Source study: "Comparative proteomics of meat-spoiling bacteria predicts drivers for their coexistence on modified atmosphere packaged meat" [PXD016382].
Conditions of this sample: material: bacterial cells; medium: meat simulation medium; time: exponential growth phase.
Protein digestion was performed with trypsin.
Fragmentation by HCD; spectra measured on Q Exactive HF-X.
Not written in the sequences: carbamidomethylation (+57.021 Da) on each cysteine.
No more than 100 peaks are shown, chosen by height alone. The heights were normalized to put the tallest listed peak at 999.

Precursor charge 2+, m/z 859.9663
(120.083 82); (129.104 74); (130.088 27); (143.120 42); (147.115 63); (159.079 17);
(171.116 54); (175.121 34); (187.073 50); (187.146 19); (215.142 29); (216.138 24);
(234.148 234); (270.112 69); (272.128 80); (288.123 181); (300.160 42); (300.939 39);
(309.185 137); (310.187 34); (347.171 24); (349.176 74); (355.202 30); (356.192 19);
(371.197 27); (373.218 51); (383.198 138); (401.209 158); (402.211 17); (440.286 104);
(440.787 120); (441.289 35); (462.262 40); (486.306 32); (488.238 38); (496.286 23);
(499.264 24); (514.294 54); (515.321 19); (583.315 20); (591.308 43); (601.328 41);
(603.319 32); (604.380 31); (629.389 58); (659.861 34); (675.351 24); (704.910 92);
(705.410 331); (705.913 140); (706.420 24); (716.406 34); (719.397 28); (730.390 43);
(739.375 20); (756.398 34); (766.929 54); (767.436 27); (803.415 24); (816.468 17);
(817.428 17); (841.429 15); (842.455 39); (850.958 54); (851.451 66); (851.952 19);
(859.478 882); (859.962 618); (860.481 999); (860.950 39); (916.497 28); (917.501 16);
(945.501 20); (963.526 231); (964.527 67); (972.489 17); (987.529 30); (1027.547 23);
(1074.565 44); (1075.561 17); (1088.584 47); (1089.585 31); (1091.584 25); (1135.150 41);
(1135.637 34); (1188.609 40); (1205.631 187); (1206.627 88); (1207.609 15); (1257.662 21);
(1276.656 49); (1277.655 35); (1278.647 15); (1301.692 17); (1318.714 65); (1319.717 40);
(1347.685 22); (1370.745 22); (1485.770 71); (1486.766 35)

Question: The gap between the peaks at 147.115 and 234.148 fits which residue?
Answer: The step is 87.033; serine (S) has residue mass 87.032 and matches it.

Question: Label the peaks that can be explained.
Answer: 147.115 [y1 +K], 234.148 [y2 +S], 349.176 [y3 +D], 462.262 [y4 +L], 591.308 [y5 +E], 719.397 [y6 +K], 963.526 [y8 +PF], 1091.584 [y9 +Q], 1205.631 [y10 +N], 603.319 [y10²⁺], 1318.714 [y11 +I], 659.861 [y11²⁺], 716.406 [y12²⁺ +L], 766.929 [y13²⁺ +T], 187.073 [b2 +GE], 288.123 [b3 +T], 401.209 [b4 +L], 514.294 [b5 +I], 756.398 [b7 +NQ], 1257.662 [b11], 1370.745 [b12 +L], 1485.770 [b13 +D], 129.104 [y1-H2O], 130.088 [y1-NH3], 216.138 [y2-H2O], 1074.565 [y9-NH3], 1188.609 [y10-NH3], 1301.692 [y11-NH3], 270.112 [b3-H2O], 383.198 [b4-H2O], 496.286 [b5-H2O], 739.375 [b7-NH3], 159.079 [a2], 850.958 [prec-H2O²⁺], 851.451 [prec-NH3²⁺], 859.962 [prec²⁺], 187.146 [int(TL-CO)], 215.142 [int(TL)], 730.390 [int(PFKELD)], 120.083 [imm F], 402.211 [b4+i], 767.436 [y13²⁺+i], 851.952 [prec-NH3²⁺+i], 964.527 [y8+i], 1075.561 [y9-NH3+i], 1206.627 [y10+i], 1319.717 [y11+i], 1486.766 [b13+i]

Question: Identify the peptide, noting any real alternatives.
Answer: GETLINQPFKELDSK
Estimated probability: 0.99

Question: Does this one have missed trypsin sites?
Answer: Missed after K10; count 1.

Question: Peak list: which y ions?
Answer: y1, y2, y3, y4, y5, y6, y8, y9, y10, y11, y12 and y13.